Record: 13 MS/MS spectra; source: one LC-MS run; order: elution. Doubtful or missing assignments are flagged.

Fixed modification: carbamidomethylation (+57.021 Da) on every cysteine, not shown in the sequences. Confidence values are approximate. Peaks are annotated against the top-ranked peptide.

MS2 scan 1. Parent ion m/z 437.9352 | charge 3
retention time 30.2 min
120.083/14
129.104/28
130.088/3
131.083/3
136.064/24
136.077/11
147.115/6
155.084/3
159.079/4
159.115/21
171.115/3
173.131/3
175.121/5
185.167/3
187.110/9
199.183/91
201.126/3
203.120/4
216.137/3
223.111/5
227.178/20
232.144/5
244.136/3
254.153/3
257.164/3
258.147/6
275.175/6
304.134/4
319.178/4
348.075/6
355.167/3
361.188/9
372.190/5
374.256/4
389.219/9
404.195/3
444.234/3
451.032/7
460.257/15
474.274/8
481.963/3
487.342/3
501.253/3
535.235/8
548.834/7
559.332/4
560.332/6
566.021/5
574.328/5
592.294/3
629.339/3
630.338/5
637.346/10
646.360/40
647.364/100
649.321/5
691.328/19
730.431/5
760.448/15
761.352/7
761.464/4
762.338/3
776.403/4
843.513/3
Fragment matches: {"y1": 175.121, "y3": 374.256, "y4": 487.342, "y6": 730.431, "y7": 843.513, "y10²⁺": 548.834, "b2": 216.137, "b11-H2O²⁺": 560.332}
Top hit: SKGPVINEIAKR
Confidence in the match: 0.90

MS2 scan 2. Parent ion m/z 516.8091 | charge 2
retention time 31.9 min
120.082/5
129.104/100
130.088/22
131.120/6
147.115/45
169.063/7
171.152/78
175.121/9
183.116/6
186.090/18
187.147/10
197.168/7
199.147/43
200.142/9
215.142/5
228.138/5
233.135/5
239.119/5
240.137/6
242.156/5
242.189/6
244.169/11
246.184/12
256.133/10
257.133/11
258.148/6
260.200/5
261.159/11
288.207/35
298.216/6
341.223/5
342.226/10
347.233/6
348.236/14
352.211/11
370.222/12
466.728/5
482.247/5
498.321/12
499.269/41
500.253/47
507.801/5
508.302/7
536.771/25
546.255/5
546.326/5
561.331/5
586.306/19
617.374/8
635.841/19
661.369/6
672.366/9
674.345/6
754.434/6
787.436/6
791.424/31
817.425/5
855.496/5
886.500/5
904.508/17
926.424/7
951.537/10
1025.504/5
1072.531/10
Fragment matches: {"y1": 147.115, "y2": 246.184, "y5": 561.331, "y7": 791.424, "y8": 904.508, "b2": 242.189, "b6": 674.345, "b7": 787.436, "b8": 886.500, "y1-H2O": 129.104, "y1-NH3": 130.088, "y6-H2O": 672.366, "precursor-H2O²⁺": 507.801}
Top hit: KLTESDIVK
Confidence in the match: 0.99

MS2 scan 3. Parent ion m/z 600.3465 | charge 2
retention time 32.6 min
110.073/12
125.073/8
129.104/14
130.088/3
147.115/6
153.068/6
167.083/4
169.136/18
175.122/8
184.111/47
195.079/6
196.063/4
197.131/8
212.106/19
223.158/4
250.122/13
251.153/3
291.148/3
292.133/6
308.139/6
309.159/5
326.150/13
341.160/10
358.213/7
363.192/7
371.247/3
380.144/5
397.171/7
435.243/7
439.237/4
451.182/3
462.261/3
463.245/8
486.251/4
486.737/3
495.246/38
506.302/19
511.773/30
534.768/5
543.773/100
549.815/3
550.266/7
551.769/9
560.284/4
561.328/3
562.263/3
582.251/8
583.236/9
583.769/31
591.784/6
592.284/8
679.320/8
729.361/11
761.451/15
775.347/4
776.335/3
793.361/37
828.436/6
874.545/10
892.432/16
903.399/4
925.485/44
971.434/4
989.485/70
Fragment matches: {"y1": 147.115, "y3": 363.192, "y4": 462.261, "y5": 561.328, "y7": 761.451, "y9²⁺": 506.302, "y10²⁺": 549.815, "b3": 326.150, "b4": 439.237, "y1-H2O": 129.104, "y1-NH3": 130.088, "b3-H2O": 308.139, "imm. H": 110.073}
Top hit: TSHITVVVSEK
Confidence in the match: 0.90

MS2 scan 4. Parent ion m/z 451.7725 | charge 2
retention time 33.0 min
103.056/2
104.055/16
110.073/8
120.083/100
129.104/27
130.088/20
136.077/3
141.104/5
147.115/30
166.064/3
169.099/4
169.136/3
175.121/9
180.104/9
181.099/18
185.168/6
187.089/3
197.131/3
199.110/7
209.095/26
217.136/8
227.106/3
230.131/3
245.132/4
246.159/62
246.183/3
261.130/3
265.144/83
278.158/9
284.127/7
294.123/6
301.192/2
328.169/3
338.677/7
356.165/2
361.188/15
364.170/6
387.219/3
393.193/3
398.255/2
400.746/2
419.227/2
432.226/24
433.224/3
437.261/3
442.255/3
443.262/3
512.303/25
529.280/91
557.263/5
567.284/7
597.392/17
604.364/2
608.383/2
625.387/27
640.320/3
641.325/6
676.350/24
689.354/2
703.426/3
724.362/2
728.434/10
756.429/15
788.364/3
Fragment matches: {"y1": 147.115, "y2": 278.158, "b4": 398.255, "b5": 512.303, "b6": 625.387, "b7": 756.429, "y1-H2O": 129.104, "y1-NH3": 130.088, "y2-NH3": 261.130, "a6": 597.392, "a7": 728.434, "precursor-NH3²⁺": 443.262, "imm. M": 104.055}
Top hit: RALGNLMK
Confidence in the match: 0.98
Probable second peptide in the scan: EPFPADAR (2+, m/z 451.73): y1 175.121, b2 227.106, y2 246.159, y3 361.188, y4 432.226, y5 529.280, y6 676.350

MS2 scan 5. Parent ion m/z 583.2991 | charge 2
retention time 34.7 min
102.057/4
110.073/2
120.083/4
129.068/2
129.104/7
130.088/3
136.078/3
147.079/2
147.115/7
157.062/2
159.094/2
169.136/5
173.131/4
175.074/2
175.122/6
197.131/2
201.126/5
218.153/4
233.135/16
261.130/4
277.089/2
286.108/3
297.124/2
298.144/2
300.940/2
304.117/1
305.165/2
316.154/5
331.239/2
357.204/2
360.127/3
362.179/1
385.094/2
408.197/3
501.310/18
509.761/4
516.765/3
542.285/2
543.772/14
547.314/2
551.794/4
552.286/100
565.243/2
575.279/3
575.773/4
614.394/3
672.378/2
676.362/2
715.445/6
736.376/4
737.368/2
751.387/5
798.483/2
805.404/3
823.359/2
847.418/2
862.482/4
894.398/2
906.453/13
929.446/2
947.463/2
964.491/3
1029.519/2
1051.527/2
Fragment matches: {"y1": 147.115, "y2": 218.153, "y5": 501.310, "y6": 614.394, "y7": 715.445, "y8": 862.482, "b2": 175.074, "b3": 304.117, "y1-H2O": 129.104, "y1-NH3": 130.088, "y2-NH3": 201.126, "y8-CH4SO": 798.483, "b2-H2O": 157.062, "b3-H2O": 286.108, "a2": 147.079, "imm. E": 102.057}
Top hit: SSEM(+15.99)TLPSVAK
Confidence in the match: 0.99

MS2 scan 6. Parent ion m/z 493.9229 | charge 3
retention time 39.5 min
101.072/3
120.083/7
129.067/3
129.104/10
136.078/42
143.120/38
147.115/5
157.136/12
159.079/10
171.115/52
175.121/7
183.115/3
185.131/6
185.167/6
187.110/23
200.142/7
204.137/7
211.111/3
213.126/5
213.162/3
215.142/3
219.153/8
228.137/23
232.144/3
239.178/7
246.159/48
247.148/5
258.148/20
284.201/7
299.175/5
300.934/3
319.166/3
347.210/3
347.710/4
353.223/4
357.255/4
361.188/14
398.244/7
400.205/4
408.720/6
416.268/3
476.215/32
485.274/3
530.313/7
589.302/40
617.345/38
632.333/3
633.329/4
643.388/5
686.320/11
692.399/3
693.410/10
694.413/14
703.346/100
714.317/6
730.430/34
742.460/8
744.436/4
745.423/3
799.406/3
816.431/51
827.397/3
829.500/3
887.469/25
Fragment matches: {"y1": 147.115, "y2": 204.137, "y3": 319.166, "y7": 744.436, "y11²⁺": 633.329, "y1-H2O": 129.104, "a2": 187.110, "imm. Q": 101.072, "imm. Y": 136.078}
Top hit: DVDDYKAQIIDGK
Confidence in the match: 0.90
Probable second peptide in the scan: VAINIDDAR (2+, m/z 493.77): b2 171.115, y1 175.121, y2 246.159, b3 284.201, y3 361.188, b4 398.244, y4 476.215, y5 589.302, y6 703.346, y7 816.431, y8 887.469

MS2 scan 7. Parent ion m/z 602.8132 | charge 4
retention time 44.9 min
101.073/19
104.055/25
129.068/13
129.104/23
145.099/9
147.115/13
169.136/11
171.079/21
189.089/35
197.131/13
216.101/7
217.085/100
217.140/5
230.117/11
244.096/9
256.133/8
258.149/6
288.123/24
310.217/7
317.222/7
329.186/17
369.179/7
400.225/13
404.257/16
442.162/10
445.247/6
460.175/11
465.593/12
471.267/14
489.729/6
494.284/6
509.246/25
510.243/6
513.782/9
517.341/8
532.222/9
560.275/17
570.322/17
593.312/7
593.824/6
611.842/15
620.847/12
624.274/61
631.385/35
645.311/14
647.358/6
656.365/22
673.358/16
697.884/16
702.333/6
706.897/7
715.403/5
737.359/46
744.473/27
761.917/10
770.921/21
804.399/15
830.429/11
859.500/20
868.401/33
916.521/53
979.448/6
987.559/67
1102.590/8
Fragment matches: {"y1": 147.115, "y4": 509.246, "y5": 624.274, "y6": 737.359, "y7": 868.401, "b4": 532.222, "b5": 645.311, "b6": 702.333, "b7": 830.429, "b9²⁺": 513.782, "b10²⁺": 570.322, "b11²⁺": 620.847, "b12²⁺": 656.365, "b13²⁺": 706.897, "b14²⁺": 770.921, "y1-H2O": 129.104, "y2-NH3": 258.149, "y4-CH4SO": 445.247, "y5-CH4SO": 560.275, "y6-CH4SO": 673.358, "y7-CH4SO": 804.399, "y8-H2O²⁺": 489.729, "b11-H2O²⁺": 611.842, "b12-H2O²⁺": 647.358, "b13-H2O²⁺": 697.884, "b14-H2O²⁺": 761.917, "int PVI": 310.217, "imm. Q": 101.073, "imm. M": 104.055}
Top hit: KCNELGKPVITATQMLDSM(+15.99)QK
Confidence in the match: 0.99

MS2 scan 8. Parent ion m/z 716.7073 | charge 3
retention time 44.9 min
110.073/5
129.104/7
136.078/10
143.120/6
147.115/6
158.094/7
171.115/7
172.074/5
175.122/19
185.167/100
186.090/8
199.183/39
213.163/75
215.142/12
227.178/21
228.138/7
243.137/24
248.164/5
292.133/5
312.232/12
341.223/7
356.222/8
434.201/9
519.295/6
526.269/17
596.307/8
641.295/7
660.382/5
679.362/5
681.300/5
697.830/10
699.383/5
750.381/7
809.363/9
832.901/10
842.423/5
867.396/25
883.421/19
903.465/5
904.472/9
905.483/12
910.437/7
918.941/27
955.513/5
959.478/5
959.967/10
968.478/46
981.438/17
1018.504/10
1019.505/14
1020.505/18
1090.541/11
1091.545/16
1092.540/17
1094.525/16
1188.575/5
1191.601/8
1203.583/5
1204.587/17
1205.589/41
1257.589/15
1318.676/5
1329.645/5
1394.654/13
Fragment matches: {"y1": 175.122, "y4": 526.269, "y5": 641.295, "y7": 867.396, "y7²⁺": 434.201, "y8": 981.438, "y9": 1094.525, "y10": 1257.589, "y11": 1394.654, "y11²⁺": 697.830, "y14²⁺": 832.901, "y15²⁺": 883.421, "y16²⁺": 918.941, "y17²⁺": 968.478, "b2": 213.163, "b3": 312.232, "y1-NH3": 158.094, "y17-H2O²⁺": 959.478, "y17-NH3²⁺": 959.967, "a2": 185.167, "int VA-CO": 143.120, "int VA": 171.115, "int GN": 172.074, "int LN": 228.138, "imm. H": 110.073, "imm. Y": 136.078}
Top hit: LVVATGNVHYLNPEDSTYR
Confidence in the match: 0.99

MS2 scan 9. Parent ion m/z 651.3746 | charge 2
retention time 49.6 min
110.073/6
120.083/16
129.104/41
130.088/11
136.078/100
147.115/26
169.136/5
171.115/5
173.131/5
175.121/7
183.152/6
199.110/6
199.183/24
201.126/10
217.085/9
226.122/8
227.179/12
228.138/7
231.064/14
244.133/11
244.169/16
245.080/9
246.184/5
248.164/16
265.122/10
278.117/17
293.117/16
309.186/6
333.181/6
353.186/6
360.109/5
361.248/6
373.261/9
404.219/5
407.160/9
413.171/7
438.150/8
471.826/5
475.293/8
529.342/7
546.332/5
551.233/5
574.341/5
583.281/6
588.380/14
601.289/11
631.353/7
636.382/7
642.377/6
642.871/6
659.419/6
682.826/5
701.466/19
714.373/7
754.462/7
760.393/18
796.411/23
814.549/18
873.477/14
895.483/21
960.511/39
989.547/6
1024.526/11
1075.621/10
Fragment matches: {"y1": 147.115, "y2": 248.164, "y3": 361.248, "y4": 475.293, "y5": 588.380, "y6": 701.466, "y7": 814.549, "y8²⁺": 471.826, "y9²⁺": 529.342, "b2": 245.080, "b3": 360.109, "b5": 601.289, "b6": 714.373, "y1-H2O": 129.104, "y1-NH3": 130.088, "b5-H2O": 583.281, "a2": 217.085, "precursor-H2O²⁺": 642.377, "precursor-NH3²⁺": 642.871}
Top hit: DEDKLILNLTK
Confidence in the match: 0.90

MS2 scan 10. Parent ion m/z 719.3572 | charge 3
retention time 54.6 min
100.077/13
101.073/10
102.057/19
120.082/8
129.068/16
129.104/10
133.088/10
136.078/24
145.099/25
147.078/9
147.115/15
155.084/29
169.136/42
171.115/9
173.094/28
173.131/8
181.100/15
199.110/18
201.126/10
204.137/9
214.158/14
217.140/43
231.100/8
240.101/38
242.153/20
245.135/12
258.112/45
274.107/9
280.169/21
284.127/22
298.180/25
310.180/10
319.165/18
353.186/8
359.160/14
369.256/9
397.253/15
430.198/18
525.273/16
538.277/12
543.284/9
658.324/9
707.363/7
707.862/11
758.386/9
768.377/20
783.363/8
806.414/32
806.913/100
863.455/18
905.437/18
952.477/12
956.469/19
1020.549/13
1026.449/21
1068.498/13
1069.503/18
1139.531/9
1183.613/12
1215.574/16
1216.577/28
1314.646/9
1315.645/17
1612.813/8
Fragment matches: {"y1": 147.115, "y2": 204.137, "y3": 319.165, "y17²⁺": 956.469, "b2": 245.135, "y1-H2O": 129.104, "a2": 217.140, "imm. E": 102.057, "imm. F": 120.082, "imm. Y": 136.078}
Top hit: LMGASIEGAYHFYHFIDGK
Confidence in the match: 0.60

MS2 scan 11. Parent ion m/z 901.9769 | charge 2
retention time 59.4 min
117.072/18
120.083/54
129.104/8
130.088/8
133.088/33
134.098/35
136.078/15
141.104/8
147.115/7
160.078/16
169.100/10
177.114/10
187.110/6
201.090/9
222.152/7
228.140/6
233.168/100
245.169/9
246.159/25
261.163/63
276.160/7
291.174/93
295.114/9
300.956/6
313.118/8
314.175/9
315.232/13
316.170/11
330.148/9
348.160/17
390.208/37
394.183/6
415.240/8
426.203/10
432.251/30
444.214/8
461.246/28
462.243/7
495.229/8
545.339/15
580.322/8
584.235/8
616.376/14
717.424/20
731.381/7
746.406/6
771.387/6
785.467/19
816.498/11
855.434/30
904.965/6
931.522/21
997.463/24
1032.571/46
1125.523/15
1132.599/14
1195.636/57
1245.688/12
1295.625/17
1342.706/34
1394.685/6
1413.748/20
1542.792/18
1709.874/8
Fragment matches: {"y1": 147.115, "y2": 276.160, "y4": 432.251, "y5": 545.339, "y6": 616.376, "y7": 717.424, "y8": 816.498, "y9": 931.522, "y10": 1032.571, "y11": 1195.636, "y12": 1342.706, "y13": 1413.748, "y14": 1542.792, "b2": 261.163, "b3": 390.208, "b4": 461.246, "b6": 771.387, "y1-H2O": 129.104, "y1-NH3": 130.088, "a2": 233.168, "int EA": 201.090, "int IEA": 314.175, "int EAF-H2O": 330.148, "int EAF": 348.160, "imm. F": 120.083, "imm. Y": 136.078}
Top hit: FIEAFYTDVTALGVEK
Confidence in the match: 0.99

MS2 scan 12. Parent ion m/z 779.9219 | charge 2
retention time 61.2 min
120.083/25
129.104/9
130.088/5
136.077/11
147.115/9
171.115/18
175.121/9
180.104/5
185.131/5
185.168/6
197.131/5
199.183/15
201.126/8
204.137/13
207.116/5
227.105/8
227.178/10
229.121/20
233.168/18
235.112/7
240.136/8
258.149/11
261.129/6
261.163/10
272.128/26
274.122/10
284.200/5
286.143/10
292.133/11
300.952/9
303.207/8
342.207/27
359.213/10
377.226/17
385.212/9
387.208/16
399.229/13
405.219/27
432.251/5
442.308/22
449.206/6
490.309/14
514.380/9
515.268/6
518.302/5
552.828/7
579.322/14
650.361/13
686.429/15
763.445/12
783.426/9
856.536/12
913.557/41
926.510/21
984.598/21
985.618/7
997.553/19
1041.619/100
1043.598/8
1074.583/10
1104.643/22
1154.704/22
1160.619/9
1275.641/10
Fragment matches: {"y1": 147.115, "y2": 204.137, "y3": 303.207, "y4": 432.251, "y5": 579.322, "y6": 650.361, "y7": 763.445, "y8": 926.510, "y9": 997.553, "y10": 1160.619, "y11": 1275.641, "b2": 171.115, "b3": 284.200, "b4": 399.229, "y1-H2O": 129.104, "y1-NH3": 130.088, "int GLD": 286.143, "int GLDY": 449.206, "imm. F": 120.083, "imm. Y": 136.077}
Top hit: LGLDYAYLAFEVGK
Confidence in the match: 0.99

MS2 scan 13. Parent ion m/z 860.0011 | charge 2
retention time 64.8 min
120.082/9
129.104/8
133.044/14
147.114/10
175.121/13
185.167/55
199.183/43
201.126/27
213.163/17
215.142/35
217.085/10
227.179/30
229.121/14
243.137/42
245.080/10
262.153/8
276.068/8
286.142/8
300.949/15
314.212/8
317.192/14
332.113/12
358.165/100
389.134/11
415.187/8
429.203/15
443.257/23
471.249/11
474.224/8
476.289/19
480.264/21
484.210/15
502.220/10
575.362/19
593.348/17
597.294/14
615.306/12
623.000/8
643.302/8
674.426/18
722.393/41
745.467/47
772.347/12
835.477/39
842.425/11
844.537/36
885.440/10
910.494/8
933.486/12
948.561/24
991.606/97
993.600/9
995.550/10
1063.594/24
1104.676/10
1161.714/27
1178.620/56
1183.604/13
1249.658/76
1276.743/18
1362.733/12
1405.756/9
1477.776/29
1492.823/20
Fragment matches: {"y1": 175.121, "y2": 262.153, "y4": 476.289, "y5": 575.362, "y6": 674.426, "y7": 745.467, "y8": 844.537, "y9": 991.606, "y11": 1161.714, "y12": 1276.743, "y14": 1492.823, "b2": 227.179, "b3": 314.212, "b4": 443.257, "b6": 615.306, "b6-H2O": 597.294, "a2": 199.183, "int DGI": 286.142, "int SED": 332.113, "int SEDG": 389.134, "int EDGI": 415.187, "imm. F": 120.082}
Top hit: LLSEDGIFVAVVTISR
Confidence in the match: 0.99
Probable second peptide in the scan: IEDIADDLIELYAAR (2+, m/z 860.46): b2 243.137, b3 358.165, b4 471.249, y4 480.264, y5 593.348, y6 722.393, b7 772.347, y7 835.477, y8 948.561, y9 1063.594, y10 1178.620, y11 1249.658, y13 1477.776

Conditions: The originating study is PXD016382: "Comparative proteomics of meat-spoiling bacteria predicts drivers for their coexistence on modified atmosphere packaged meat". Conditions of this sample: material: bacterial cells; medium: meat simulation medium; time: exponential growth phase. Enzymatic digestion was performed using trypsin. Acquisition: HCD on Q Exactive HF-X.